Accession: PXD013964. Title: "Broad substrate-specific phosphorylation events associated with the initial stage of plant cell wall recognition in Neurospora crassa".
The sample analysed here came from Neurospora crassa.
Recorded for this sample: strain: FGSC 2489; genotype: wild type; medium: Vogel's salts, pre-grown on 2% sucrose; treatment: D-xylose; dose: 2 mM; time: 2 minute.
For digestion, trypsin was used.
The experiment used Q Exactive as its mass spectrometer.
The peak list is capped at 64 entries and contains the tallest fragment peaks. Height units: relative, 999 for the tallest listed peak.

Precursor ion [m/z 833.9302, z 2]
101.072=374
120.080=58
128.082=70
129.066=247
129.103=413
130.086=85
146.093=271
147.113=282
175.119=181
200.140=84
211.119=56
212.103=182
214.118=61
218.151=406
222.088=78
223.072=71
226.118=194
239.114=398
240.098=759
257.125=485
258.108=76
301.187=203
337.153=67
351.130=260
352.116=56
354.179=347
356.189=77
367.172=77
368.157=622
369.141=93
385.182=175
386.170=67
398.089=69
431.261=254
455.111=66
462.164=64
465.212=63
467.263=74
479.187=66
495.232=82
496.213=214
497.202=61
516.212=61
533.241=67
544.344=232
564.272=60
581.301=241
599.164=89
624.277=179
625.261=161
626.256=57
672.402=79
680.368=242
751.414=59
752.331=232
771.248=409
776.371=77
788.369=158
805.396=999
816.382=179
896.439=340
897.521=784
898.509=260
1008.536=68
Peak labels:
mz,ion
147.113,y1
218.151,y2
431.261,y4
544.344,y5
672.402,y6
897.521,y8
257.125,b2
385.182,b3
129.103,y1-18
130.086,y1-17
200.140,y2-18
1008.536,y9-17
239.114,b2-18
240.098,b2-17
367.172,b3-18
368.157,b3-17
495.232,b4-18
496.213,b4-17
624.277,b5-18
625.261,b5-17
752.331,b6-18
101.072,a1
214.118,internal NV
226.118,internal QP
258.108,internal QE
354.179,internal QPQ
386.170,internal QQE
467.263,internal PQQL
581.301,internal PQQLN
680.368,internal PQQLNV
Peptide: QQQQEQPQQLNVAK
Certainty: 0.99
Modified residues: none
Precursor mass error: +1.4 ppm
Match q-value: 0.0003
Organism: Neurospora crassa
Neutral mass: 1665.846 Da
Residues whose order the peaks leave open: Q4-Q6, P7-Q8, N11-V12